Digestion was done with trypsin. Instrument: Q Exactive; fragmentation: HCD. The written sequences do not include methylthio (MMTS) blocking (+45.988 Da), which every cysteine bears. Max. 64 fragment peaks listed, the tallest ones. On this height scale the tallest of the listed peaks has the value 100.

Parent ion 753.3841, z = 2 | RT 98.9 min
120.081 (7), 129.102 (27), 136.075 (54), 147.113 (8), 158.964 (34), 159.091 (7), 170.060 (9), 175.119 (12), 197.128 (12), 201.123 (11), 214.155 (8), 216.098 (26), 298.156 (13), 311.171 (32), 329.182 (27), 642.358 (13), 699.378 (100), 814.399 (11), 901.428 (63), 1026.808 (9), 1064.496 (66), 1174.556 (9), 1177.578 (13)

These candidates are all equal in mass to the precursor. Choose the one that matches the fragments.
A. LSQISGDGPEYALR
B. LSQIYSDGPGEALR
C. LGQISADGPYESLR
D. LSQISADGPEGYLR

B.

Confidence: 0.99
Annotated peaks:
175.119	y(1) +R
642.358	y(6)
699.378	y(7) +G
814.399	y(8) +D
901.428	y(9) +S
1064.496	y(10) +Y
1177.578	y(11) +I
201.123	b(2) +LS
329.182	b(3) +Q
311.171	b(3)-18
216.098	internal SQ
136.075	immonium Y